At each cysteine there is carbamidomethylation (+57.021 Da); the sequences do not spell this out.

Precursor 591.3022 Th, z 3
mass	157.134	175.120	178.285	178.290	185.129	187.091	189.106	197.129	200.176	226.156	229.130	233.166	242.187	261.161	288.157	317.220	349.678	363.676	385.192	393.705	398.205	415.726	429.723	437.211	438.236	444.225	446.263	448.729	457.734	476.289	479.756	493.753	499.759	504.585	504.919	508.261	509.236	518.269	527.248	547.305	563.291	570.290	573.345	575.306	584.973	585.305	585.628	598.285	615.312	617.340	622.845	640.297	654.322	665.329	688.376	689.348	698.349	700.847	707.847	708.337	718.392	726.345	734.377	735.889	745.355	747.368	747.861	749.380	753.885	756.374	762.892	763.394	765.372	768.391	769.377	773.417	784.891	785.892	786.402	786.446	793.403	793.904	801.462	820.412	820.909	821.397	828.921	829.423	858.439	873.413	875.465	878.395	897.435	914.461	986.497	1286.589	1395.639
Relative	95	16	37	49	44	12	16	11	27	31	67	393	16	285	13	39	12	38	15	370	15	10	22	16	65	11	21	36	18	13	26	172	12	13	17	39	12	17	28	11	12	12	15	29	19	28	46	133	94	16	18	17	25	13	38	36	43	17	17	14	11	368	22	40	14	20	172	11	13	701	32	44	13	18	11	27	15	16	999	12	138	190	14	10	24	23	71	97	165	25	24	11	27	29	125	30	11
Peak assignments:
- y3 +GLK, 317.220
- y4 +E, 446.263
- y5 +E, 575.306
- y5++, 288.157
- y6 +N, 689.348
- y7 +P, 786.402
- y7++, 393.705
- y8 +Q, 914.461
- y8++, 457.734
- y12, 1286.589
- y13++ +K, 707.847
- y14++ +P, 756.374
- y14+++, 504.585
- b2 +IF, 261.161
- b8, 858.439
- b8++, 429.723
- b9 +Q, 986.497
- b9++, 493.753
- y2-H2O, 242.187
- y7-H2O, 768.391
- y8-NH3, 897.435
- y8-H2O++, 448.729
- y14-H2O++, 747.368
- y15-H2O++, 820.909
- y15-NH3++, 821.397
- a2, 233.166
- precursor-H2O+++, 585.305
- precursor-NH3+++, 585.628
- int. PK, 226.156
- int. PKGD, 398.205
- int. PKGDE, 527.248
- int. PKGDEA, 598.285
- int. PNEEGL, 640.297
- y14+++ isotope, 504.919
Candidate sequences: {"IFPKGDEAQPNEEGLK": "near certain"}
Mods: none | Molecular formula: C78H122N20O27 | Theoretical neutral mass: 1770.8788 Da | Bonds covered: 9 of 15 | From protein: 6-phospho-beta-glucosidase BglA (bglA, Q46829) | Location: 97-112 | Observed mass: 1770.885 Da | Order not shown by the fragments: I1-F2, G5-A8, G14-K16

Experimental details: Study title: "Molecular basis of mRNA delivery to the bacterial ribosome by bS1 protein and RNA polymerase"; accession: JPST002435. The analysed material came from Escherichia coli. Sample details: fraction: peptide SEC fraction 10. Digested with trypsin. The mass spectrometer used was Orbitrap Fusion Lumos, with HCD as the fragmentation method.